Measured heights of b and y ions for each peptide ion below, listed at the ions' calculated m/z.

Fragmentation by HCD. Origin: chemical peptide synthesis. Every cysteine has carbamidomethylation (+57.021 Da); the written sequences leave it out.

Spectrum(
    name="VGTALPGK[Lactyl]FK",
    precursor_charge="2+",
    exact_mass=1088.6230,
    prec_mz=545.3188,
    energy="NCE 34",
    mz=[147.113, 157.097, 258.145, 294.181, 324.689, 329.182, 381.231, 442.266, 494.297, 551.319, 648.372, 761.456, 832.493, 933.540, 990.562],
    intensity=[8, 5, 7, 4, 5, 6, 1, 2, 5, 6, 100, 16, 9, 3, 12],
    ion=["y1", "b2", "b3", "y2", "y5++", "b4", "y6++", "b5", "y3", "y4", "y5", "y6", "y7", "y8", "y9"]
)

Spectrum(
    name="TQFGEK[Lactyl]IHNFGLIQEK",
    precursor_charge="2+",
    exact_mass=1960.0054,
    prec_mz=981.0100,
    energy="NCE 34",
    mz=[147.113, 230.114, 276.155, 404.214, 517.298, 563.246, 687.404, 834.472, 948.515, 1085.574, 1127.548, 1198.658, 1331.638, 1444.722, 1731.906],
    intensity=[24, 100, 29, 24, 25, 16, 10, 24, 30, 56, 13, 12, 13, 22, 14],
    ion=["y1", "b2", "y2", "y3", "y4", "b5", "y6", "y7", "y8", "y9", "b9", "y10", "b11", "b12", "y14"]
)

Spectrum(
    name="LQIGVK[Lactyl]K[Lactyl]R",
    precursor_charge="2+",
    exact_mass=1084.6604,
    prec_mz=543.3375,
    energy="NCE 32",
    mz=[175.119, 242.150, 337.713, 355.234, 366.224, 375.235, 412.255, 422.766, 456.282, 486.795, 511.324, 575.351, 674.420, 711.440, 731.441, 844.525, 911.556, 972.584],
    intensity=[11, 88, 2, 4, 3, 7, 2, 12, 1, 1, 1, 23, 9, 1, 83, 100, 1, 5],
    ion=["y1", "b2", "y4++", "b3", "y5++", "y2", "b4", "y6++", "b7++", "y7++", "b5", "y3", "y4", "b6", "y5", "y6", "b7", "y7"]
)

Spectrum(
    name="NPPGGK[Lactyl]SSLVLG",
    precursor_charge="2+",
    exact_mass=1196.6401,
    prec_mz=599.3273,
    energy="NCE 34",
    mz=[189.123, 212.103, 309.156, 312.161, 355.677, 423.199, 623.315, 710.347, 797.379, 910.463, 1009.531],
    intensity=[88, 11, 6, 15, 5, 3, 18, 11, 37, 100, 82],
    ion=["y2", "b2", "b3", "b6++", "b7++", "b5", "b6", "b7", "b8", "b9", "b10"]
)

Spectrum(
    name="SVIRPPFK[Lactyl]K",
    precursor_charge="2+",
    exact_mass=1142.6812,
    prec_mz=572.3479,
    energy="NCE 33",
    mz=[147.113, 187.108, 277.176, 300.192, 347.229, 456.293, 479.298, 494.297, 499.295, 528.832, 553.346, 591.350, 688.403, 797.467, 844.504, 957.588, 997.583],
    intensity=[69, 50, 8, 6, 57, 79, 13, 8, 12, 9, 6, 11, 93, 84, 46, 100, 59],
    ion=["y1", "b2", "b5++", "b3", "y2", "b4", "y7++", "y3", "b8++", "y8++", "b5", "y4", "y5", "b7", "y6", "y7", "b8"]
)

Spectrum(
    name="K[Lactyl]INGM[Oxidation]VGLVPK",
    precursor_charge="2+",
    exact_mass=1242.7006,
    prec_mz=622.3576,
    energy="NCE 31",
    mz=[147.113, 244.166, 314.207, 343.234, 428.250, 456.318, 500.778, 513.340, 549.305, 612.408, 632.307, 731.376, 788.397, 816.465, 901.481, 930.508, 1000.550, 1043.592],
    intensity=[49, 100, 35, 11, 15, 2, 10, 6, 1, 2, 3, 6, 7, 14, 9, 39, 21, 3],
    ion=["y1", "y2", "b2", "y3", "b3", "y4", "b9++", "y5", "b10++", "y6", "b5", "b6", "b7", "y8", "b8", "y9", "b9", "y10"]
)

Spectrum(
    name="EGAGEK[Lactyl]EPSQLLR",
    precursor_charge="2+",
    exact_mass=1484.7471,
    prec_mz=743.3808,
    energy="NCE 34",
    mz=[175.119, 187.071, 258.108, 288.203, 315.130, 357.219, 401.287, 444.173, 521.798, 529.346, 616.378, 644.289, 713.430, 773.331, 842.473, 1042.589, 1171.632, 1228.653, 1299.690],
    intensity=[13, 18, 6, 6, 2, 1, 5, 2, 1, 2, 4, 2, 100, 1, 39, 31, 5, 12, 1],
    ion=["y1", "b2", "b3", "y2", "b4", "y6++", "y3", "b5", "y8++", "y4", "y5", "b6", "y6", "b7", "y7", "y8", "y9", "y10", "y11"]
)

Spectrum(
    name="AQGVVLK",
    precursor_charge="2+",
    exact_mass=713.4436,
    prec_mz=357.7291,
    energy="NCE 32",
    mz=[147.113, 200.103, 229.670, 260.197, 322.211, 356.193, 359.265, 455.261, 458.334, 515.355, 568.345, 643.414],
    intensity=[27, 35, 1, 37, 6, 3, 16, 1, 4, 100, 1, 7],
    ion=["y1", "b2", "y4++", "y2", "y6++", "b4", "y3", "b5", "y4", "y5", "b6", "y6"]
)

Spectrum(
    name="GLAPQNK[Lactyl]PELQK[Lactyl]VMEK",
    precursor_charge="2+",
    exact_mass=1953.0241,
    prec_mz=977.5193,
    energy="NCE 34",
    mz=[147.113, 171.113, 242.150, 276.155, 407.196, 467.261, 506.264, 706.380, 834.439, 839.945, 856.948, 947.523, 1007.516, 1173.618, 1373.734, 1487.777],
    intensity=[16, 16, 9, 9, 21, 4, 12, 14, 7, 5, 15, 6, 5, 100, 10, 15],
    ion=["y1", "b2", "b3", "y2", "y3", "b5", "y4", "y5", "y6", "b14++", "y13++", "y7", "b9", "y9", "y10", "y11"]
)

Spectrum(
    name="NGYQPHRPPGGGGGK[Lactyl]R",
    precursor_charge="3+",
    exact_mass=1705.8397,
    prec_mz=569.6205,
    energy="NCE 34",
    mz=[175.119, 379.201, 427.728, 505.778, 574.308, 603.321, 622.834, 660.342, 686.863, 757.395, 768.395, 854.448],
    intensity=[6, 2, 5, 10, 12, 1, 100, 2, 7, 3, 2, 14],
    ion=["y1", "y8++", "y9++", "y10++", "y11++", "y6", "y12++", "y7", "y13++", "y8", "y14++", "y9"]
)

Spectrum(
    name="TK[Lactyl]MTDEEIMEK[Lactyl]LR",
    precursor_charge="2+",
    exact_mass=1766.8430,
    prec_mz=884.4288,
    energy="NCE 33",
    mz=[175.119, 288.203, 302.171, 433.212, 488.319, 534.259, 617.362, 748.402, 861.486, 990.529, 1119.571, 1234.598, 1335.646, 1466.687],
    intensity=[29, 31, 98, 28, 22, 6, 14, 36, 25, 37, 35, 38, 83, 100],
    ion=["y1", "y2", "b2", "b3", "y3", "b4", "y4", "y5", "y6", "y7", "y8", "y9", "y10", "y11"]
)

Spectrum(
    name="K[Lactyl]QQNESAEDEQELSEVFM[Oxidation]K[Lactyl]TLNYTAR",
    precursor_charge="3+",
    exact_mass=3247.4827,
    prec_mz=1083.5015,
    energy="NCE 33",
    mz=[175.119, 246.156, 329.182, 347.204, 457.241, 510.267, 571.283, 624.310, 700.326, 737.394, 744.808, 787.358, 838.442, 858.395, 987.438, 1038.558, 1102.465, 1185.593, 1332.662, 1431.730, 1647.805],
    intensity=[85, 29, 66, 48, 32, 47, 12, 83, 56, 66, 43, 14, 100, 25, 28, 76, 30, 40, 59, 59, 13],
    ion=["y1", "y2", "b2", "y3", "b3", "y4", "b4", "y5", "b5", "y6", "b12++", "b6", "y7", "b7", "b8", "y8", "b9", "y9", "y10", "y11", "y13"]
)

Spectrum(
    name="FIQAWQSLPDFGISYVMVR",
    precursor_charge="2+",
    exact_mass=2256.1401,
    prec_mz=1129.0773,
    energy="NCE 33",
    mz=[175.119, 261.160, 274.187, 389.218, 405.228, 460.255, 504.296, 646.335, 667.360, 754.392, 774.393, 861.425, 867.476, 924.497, 974.509, 1071.562, 1071.566, 1186.589, 1186.593, 1283.645, 1396.729, 1483.761, 1611.820, 1797.899, 1868.936],
    intensity=[15, 9, 3, 26, 5, 16, 3, 4, 3, 9, 2, 3, 2, 9, 1, 37, 37, 4, 4, 100, 13, 30, 13, 8, 2],
    ion=["y1", "b2", "y2", "b3", "y3", "b4", "y4", "b5", "y5", "y6", "b6", "b7", "y7", "y8", "b8", "b9", "y9", "b10", "y10", "y11", "y12", "y13", "y14", "y15", "y16"]
)